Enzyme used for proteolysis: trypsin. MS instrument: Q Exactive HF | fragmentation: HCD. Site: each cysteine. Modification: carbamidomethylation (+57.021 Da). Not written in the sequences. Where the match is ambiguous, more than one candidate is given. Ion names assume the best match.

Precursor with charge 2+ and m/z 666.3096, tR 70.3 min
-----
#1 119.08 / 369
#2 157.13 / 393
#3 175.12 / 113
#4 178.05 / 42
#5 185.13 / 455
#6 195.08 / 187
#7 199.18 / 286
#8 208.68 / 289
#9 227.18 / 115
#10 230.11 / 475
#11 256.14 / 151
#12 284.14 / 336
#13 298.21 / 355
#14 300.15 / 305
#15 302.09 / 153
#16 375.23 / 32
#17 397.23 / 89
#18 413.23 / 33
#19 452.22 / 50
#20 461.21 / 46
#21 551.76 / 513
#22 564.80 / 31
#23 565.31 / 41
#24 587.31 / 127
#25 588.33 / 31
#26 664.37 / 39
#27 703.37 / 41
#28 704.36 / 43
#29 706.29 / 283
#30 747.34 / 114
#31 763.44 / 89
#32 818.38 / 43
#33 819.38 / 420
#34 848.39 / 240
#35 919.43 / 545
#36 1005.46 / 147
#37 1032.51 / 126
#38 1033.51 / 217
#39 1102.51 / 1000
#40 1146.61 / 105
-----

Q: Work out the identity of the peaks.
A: y1 = 175.12; b2 = 230.11; PWL internal = 397.23; y4 = 461.21; y9^2 = 551.76; y6 = 706.29; y7 = 819.38; y8 = 1005.46; y9 = 1102.51

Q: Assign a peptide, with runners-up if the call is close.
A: TQPWLNMGNDR
Assignment confidence: near certain
Also possible: none
Likely co-fragmented peptide: AILITDDEQLAK, 2+, precursor 665.37. Ions: b2 = 185.13; b3 = 298.21; y5 = 588.33; y6 = 703.37; y7 = 818.38; y8 = 919.43